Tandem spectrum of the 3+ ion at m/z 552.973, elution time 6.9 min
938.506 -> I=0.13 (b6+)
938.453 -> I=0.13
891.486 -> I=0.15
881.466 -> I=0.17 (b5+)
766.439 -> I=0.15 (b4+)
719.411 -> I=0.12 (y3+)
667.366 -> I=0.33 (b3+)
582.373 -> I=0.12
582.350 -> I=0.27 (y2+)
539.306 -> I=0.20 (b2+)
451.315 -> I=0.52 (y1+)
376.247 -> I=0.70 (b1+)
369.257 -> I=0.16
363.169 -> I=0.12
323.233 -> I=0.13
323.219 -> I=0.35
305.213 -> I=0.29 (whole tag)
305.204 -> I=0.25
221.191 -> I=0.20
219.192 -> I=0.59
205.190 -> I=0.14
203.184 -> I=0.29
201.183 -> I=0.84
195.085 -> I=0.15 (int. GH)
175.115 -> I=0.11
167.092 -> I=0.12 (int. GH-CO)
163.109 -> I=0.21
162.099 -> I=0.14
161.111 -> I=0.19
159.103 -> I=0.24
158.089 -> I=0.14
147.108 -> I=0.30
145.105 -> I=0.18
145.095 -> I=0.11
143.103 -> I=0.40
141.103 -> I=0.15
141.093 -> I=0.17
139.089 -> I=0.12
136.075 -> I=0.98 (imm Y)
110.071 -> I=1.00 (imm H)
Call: [+304.2054]-AYQVN[+0.9840]GHMK[+304.2054]
Posterior probability: 0.98
Elemental formula: C59[13C]14H117N19[15N]2O20S; Calculated monoisotopic mass: 1655.8915 Da; Intensity explained: 46%; Backbone bonds with an ion: 8 of 8; Protein's organism: Arachis hypogaea; Measured neutral mass: 1655.897 Da; Residues whose order the peaks leave open: none

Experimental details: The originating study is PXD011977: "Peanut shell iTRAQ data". The sample material stems from Arachis hypogaea. Sample conditions: run type: fraction series; material: shell; extract: high-pH reversed-phase peptide fraction; itraq channels: mixed treatment conditions. enzyme=trypsin. The spectra were recorded on TripleTOF 5600.